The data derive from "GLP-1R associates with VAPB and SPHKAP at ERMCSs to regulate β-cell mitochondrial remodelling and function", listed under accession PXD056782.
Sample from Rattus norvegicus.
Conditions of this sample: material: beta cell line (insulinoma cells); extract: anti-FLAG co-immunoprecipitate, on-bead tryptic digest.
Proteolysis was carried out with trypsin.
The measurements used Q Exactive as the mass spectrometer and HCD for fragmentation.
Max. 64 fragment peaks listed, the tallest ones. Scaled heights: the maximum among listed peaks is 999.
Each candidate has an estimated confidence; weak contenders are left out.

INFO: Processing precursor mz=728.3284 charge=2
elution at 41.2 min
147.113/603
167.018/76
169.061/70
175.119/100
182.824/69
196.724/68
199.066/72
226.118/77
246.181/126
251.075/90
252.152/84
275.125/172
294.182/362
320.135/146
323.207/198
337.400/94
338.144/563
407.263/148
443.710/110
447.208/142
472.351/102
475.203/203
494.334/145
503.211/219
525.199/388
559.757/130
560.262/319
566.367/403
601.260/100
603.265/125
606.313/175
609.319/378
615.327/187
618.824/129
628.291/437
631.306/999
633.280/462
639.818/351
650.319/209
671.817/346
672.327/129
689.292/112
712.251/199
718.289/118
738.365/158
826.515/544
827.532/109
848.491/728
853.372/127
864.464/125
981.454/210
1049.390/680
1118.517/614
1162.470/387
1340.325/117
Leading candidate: AEHHQDSEDLFK
Conf.: 0.99
Alternative assignments: n/a
Modifications: none
Molecular formula: C62H90N18O23
Calculated mass: 1454.6426 Da
Intensity explained: 40%
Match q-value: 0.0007
Measured neutral mass: 1454.642 Da
Assigned peaks: 147.11 y(1) | 294.18 y(2) | 407.26 y(3) | 738.37 y(6) | 981.45 y(8) | 1118.52 y(9) | 559.76 y(9) 2+ | 628.29 y(10) 2+ | 338.14 b(3) | 475.20 b(4) | 603.27 b(5) | 718.29 b(6) | 1049.39 b(9) | 525.20 b(9) 2+ | 1162.47 b(10) | 320.14 b(3)-H2O | 447.21 a(4)